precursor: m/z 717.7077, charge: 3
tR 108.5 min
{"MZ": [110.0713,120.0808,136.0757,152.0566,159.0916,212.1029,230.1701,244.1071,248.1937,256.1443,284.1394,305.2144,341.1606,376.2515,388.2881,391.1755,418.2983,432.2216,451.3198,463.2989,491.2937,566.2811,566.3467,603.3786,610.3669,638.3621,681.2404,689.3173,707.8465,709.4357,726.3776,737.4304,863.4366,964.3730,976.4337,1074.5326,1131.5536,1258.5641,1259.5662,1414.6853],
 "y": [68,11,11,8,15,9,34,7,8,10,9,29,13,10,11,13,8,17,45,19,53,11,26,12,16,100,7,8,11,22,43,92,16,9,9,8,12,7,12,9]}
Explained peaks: y1 +K(tmtpro) = 451.3198, y2 +D = 566.3467, y3 +C(cam) = 726.3776, y4 +H = 863.4366, y4^2 = 432.2216, y6 +PN = 1074.5326, y7 +G = 1131.5536, y7^2 = 566.2811, y9 +PW = 1414.6853, y9^2 = 707.8465, b1 +(tmtpro)-W = 491.2937, b2 +F = 638.3621, b3 +V = 737.4304, a1 = 463.2989, a2 = 610.3669, a3 = 709.4357, internal-PN = 212.1029, internal-WG = 244.1071, internal-PW-28 = 256.1443, internal-PW = 284.1394, internal-PWG = 341.1606, internal-PWGPNH = 689.3173, immonium H = 110.0713, immonium F = 120.0808, immonium W = 159.0916, tag ion = 305.2144
Proposed sequence: (tmtpro)-WFVPWGPNHC(cam)DK(tmtpro)
Confidence in the match: 99%
Mods: a TMTpro tag on the N-terminus, carbamidomethylation on C10 and a TMTpro tag on K12
Molecular formula: C89[13C]14H145N21[15N]4O23S
Monoisotopic mass: 2150.1017 Da
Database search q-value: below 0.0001
Protein: Protein wntless homolog (WLS, Q5T9L3)
Location: 62-73
Protein's organism: Homo sapiens
Measured neutral mass: 2150.101 Da
Stretches of unproven order: P4-W5, P7-N8

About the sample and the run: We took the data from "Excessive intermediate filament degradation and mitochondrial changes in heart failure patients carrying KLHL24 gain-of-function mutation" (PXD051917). The origin of the sample is Homo sapiens. Digestion: trypsin. The peptide ions were fragmented by HCD; the mass spectrometer was Orbitrap Exploris 480.